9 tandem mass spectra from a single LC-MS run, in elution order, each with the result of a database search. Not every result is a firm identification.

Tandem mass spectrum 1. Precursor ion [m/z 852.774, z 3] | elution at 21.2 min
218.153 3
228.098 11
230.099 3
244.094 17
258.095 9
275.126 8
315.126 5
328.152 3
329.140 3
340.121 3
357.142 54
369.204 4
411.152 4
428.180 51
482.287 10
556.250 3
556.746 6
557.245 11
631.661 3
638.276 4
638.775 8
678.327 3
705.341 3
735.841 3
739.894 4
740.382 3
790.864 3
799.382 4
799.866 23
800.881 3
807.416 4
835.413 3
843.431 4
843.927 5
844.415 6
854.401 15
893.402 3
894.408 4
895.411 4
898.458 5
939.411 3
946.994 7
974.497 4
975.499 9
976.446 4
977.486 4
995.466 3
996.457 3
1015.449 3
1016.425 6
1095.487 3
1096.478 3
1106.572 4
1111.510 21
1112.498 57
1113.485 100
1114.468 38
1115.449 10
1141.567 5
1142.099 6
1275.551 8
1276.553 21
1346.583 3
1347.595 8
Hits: no peptide assigned

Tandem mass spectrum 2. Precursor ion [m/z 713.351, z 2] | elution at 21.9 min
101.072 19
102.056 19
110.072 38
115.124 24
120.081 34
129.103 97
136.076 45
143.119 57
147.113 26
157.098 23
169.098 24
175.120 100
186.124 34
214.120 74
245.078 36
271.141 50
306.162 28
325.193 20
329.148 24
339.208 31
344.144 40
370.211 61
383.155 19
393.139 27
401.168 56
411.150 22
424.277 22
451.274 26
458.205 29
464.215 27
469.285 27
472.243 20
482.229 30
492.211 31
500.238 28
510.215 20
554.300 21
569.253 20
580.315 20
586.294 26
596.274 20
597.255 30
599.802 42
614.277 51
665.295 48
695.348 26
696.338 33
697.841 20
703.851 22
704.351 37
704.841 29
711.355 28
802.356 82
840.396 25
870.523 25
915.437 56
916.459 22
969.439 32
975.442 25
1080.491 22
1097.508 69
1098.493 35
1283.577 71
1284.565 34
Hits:
  K[Methyl]WQEEMELYR	0.90
Interpreted peaks:
y1 175.120
y3 451.274
y4 580.315
y5 711.355
y6 840.396
y7 969.439
y8 1097.508
y9 1283.577
b4 586.294
b7 975.442
y8-NH3 1080.491
a1 115.124
precursor-H2O(2+) 704.351
precursor-NH3(2+) 704.841
immonium Q 101.072
immonium E 102.056
immonium Y 136.076

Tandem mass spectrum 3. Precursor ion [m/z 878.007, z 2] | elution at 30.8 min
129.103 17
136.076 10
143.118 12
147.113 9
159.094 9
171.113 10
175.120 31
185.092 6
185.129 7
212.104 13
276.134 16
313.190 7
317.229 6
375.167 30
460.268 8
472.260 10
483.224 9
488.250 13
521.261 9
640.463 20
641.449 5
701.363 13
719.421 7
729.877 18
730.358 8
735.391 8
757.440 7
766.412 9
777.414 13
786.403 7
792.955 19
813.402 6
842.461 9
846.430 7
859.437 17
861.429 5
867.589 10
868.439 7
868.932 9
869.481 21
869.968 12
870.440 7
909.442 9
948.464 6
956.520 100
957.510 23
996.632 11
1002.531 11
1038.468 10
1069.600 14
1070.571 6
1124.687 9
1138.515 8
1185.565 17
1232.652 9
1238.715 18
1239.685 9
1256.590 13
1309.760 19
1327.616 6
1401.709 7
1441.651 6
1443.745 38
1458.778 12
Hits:
  AVFQANQENLPILK[Methyl]R	0.90
Interpreted peaks:
y1 175.120
y2 317.229
y5 640.463
y7 867.589
y8 996.632
y9 1124.687
y10 1238.715
y11 1309.760
y12(2+) 719.421
y13(2+) 792.955
b2 171.113
a2 143.118
precursor-NH3(2+) 869.481

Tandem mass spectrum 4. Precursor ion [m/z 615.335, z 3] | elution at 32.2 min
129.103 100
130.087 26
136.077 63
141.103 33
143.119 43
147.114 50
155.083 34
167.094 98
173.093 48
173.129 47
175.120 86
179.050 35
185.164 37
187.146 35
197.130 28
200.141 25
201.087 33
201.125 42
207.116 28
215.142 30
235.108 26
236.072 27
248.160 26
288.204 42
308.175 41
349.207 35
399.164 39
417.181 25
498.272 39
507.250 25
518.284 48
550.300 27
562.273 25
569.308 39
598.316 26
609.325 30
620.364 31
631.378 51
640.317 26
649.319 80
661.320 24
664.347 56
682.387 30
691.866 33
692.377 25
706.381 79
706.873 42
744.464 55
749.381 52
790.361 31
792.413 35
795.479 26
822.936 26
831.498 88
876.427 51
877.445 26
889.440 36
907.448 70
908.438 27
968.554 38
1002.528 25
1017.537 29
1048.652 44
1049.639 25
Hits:
  H[Carbamidomethyl]LEINPDHSIIETLR	0.65
  [Carbamidomethyl]-HLEINPDHSIIETLR	0.05
Interpreted peaks for the first candidate:
y1 175.120
y2 288.204
y5 631.378
y6 744.464
y7 831.498
y8 968.554
b2 308.175
b4 550.300
b5 664.347
b7 876.427
b8(2+) 507.250
a1 167.094
precursor-H2O(3+) 609.325

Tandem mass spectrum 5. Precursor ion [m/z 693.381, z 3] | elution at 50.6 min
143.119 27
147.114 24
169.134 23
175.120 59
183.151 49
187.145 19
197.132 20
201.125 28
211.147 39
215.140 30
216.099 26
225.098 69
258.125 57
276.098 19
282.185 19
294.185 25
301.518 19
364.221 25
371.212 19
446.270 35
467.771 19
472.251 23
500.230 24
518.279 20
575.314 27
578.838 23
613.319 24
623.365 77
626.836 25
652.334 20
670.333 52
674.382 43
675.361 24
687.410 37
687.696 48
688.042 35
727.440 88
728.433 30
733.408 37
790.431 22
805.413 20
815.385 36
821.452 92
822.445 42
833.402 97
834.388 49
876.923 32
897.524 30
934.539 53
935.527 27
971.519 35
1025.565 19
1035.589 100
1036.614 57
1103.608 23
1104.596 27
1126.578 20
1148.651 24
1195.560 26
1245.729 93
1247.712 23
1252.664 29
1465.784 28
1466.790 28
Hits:
  HSQFIGYPITLFVEK[Methyl]ER	0.65
  HSQFIGYPITLFVEKE[Methyl]R	0.25
Interpreted peaks for the first candidate:
y1 175.120
y3 446.270
y4 575.314
y5 674.382
y6 821.452
y7 934.539
y7(2+) 467.771
y8 1035.589
y9 1148.651
y10 1245.729
y10(2+) 623.365
y12 1465.784
y12(2+) 733.408
b2 225.098
b4 500.230
b5 613.319
b6 670.333
b7 833.402
b7-H2O 815.385
b10-H2O 1126.578
precursor-NH3(3+) 687.696
int PI-CO 183.151
int IT-CO 187.145
int PI 211.147
int IT 215.140
int SQ 216.099
y12+i 1466.790

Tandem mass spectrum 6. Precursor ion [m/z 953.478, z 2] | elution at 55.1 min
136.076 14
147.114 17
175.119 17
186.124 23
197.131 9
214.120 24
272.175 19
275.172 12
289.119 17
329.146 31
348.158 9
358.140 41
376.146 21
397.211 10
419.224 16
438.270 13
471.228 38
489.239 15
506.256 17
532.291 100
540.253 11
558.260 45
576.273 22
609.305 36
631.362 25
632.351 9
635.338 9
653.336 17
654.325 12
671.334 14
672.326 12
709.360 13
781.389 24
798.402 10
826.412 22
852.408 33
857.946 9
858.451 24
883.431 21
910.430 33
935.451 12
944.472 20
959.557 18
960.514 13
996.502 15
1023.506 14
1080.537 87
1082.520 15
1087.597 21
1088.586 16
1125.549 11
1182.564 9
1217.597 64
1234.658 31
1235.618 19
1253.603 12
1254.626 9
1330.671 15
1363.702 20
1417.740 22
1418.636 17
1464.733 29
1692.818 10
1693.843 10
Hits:
  [Formyl]-YPSLSLHGIEGAFSGSGAK	0.90
Interpreted peaks:
y1 147.114
y3 275.172
y5 419.224
y6 506.256
y7 653.336
y9 781.389
y10 910.430
y11 1023.506
y12 1080.537
y13 1217.597
y13(2+) 609.305
y14 1330.671
y15(2+) 709.360
y18(2+) 857.946
b2 289.119
b3 376.146
b4 489.239
b5 576.273
b7 826.412
b8 883.431
b9 996.502
b10 1125.549
b11 1182.564
b12 1253.603
b3-H2O 358.140
b4-H2O 471.228
b5-H2O 558.260
b6-H2O 671.334
b12-H2O 1235.618
a3 348.158
precursor-H2O(2+) 944.472
immonium Y 136.076

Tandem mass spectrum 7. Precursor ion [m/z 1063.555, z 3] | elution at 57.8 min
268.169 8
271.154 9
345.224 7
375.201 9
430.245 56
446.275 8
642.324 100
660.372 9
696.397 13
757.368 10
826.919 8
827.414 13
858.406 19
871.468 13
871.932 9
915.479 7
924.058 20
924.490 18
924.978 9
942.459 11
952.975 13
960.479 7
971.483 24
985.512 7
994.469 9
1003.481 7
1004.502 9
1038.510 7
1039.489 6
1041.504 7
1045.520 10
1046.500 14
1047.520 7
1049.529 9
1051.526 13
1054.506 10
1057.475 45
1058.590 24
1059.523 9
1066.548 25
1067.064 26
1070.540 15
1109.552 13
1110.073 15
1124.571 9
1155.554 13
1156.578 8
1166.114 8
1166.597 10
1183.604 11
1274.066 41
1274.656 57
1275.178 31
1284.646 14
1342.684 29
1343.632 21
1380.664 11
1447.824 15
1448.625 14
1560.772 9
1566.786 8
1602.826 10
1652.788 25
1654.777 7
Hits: not identified

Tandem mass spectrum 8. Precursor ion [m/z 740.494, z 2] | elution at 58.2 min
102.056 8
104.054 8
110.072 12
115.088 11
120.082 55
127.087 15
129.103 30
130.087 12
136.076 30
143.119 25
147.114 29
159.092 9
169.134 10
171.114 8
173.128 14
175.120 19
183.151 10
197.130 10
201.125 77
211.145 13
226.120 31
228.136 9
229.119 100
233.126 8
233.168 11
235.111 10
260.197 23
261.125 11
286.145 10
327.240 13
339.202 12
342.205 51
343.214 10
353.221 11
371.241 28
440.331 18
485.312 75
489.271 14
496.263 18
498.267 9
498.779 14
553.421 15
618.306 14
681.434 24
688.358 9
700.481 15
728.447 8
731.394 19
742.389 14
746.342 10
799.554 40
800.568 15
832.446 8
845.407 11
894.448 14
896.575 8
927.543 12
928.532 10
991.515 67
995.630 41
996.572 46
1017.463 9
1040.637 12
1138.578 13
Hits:
  K[Methyl]AIIIFVPVPQLK	0.90
Interpreted peaks:
y1 147.114
y2 260.197
y4 485.312
y6 681.434
y9 1040.637
b3 327.240
b4 440.331
b5 553.421
b6 700.481
b7 799.554
y1-H2O 129.103
y1-NH3 130.087
b2-NH3 197.130
int PQL 339.202
immonium F 120.082

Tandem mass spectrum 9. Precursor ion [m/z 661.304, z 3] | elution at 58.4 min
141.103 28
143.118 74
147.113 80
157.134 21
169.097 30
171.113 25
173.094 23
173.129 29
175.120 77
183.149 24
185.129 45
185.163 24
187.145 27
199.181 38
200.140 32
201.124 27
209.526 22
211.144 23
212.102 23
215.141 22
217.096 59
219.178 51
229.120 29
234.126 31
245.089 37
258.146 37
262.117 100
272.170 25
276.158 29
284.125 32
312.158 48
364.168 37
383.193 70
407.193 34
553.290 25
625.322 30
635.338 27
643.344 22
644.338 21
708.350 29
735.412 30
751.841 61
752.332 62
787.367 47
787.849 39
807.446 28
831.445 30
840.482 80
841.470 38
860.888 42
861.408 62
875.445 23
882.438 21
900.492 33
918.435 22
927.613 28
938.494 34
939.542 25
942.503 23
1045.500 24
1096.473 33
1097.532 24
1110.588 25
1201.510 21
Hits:
  FNFASDVLDH[Carbamidomethyl]WADMEK	0.30
Interpreted peaks:
y1 147.113
y2 276.158
y3 407.193
y9 1201.510
y12(2+) 751.841
y13(2+) 787.367
y14(2+) 860.888
b2 262.117
y2-H2O 258.146
b2-NH3 245.089
a2 234.126

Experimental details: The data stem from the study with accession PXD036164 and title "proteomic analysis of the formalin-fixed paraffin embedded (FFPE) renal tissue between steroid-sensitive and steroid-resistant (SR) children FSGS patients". The sample under study is from Homo sapiens. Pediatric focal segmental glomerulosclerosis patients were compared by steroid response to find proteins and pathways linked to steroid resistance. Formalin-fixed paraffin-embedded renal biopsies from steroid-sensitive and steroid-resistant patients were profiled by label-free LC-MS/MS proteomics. Sample details: material: kidney biopsy, formalin-fixed paraffin-embedded; clinical group: focal segmental glomerulosclerosis (children). The sample was digested using trypsin. Fragmentation: HCD; instrument: Q Exactive HF.